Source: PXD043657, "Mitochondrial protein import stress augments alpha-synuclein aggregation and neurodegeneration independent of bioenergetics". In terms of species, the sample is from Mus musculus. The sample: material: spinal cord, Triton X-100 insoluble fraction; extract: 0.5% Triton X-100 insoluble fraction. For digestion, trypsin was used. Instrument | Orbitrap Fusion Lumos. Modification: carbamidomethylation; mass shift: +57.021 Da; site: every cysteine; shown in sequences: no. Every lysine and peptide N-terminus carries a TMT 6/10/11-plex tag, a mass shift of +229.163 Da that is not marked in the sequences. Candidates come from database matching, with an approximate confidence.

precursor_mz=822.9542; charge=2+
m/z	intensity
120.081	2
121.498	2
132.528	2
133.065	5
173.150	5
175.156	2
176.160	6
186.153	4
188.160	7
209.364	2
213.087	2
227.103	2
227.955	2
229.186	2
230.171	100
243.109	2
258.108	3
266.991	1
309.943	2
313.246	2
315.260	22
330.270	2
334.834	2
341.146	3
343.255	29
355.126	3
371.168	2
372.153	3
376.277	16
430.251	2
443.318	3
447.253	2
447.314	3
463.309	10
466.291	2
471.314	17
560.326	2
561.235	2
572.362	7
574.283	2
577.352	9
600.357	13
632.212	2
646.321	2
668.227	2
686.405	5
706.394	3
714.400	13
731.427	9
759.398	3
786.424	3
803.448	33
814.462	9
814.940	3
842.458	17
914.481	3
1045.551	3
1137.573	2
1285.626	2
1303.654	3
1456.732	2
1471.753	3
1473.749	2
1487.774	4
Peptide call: IQENQPENSK - 99%
Modified residues: only the fixed ones; Explained intensity: 76%; Cleavages seen: 9 of 9; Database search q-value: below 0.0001; Protein's organism: Mus musculus; Neutral mass: 1643.894 Da
Labelled peaks:
120.081	2	n/a
121.498	2	n/a
132.528	2	n/a
133.065	5	n/a
173.150	5	n/a
175.156	2	n/a
176.160	6	n/a
186.153	4	n/a
188.160	7	n/a
209.364	2	n/a
213.087	2	n/a
227.103	2	int. PE
227.955	2	n/a
229.186	2	n/a
230.171	100	tag ion
243.109	2	int. NQ
258.108	3	int. QE
266.991	1	n/a
309.943	2	n/a
313.246	2	n/a
315.260	22	a1
330.270	2	n/a
334.834	2	n/a
341.146	3	int. PEN
343.255	29	b1
355.126	3	n/a
371.168	2	n/a
372.153	3	int. QEN
376.277	16	y1
430.251	2	n/a
443.318	3	a2
447.253	2	n/a
447.314	3	n/a
463.309	10	y2
466.291	2	n/a
471.314	17	b2
560.326	2	y3-NH3
561.235	2	n/a
572.362	7	a3
574.283	2	n/a
577.352	9	y3
600.357	13	b3
632.212	2	n/a
646.321	2	n/a
668.227	2	n/a
686.405	5	a4
706.394	3	y4
714.400	13	b4
731.427	9	n/a
759.398	3	n/a
786.424	3	y5-NH3
803.448	33	y5
814.462	9	a5
814.940	3	n/a
842.458	17	b5
914.481	3	y6-NH3
1045.551	3	y7
1137.573	2	n/a
1285.626	2	y9-NH3
1303.654	3	n/a
1456.732	2	n/a
1471.753	3	n/a
1473.749	2	n/a
1487.774	4	n/a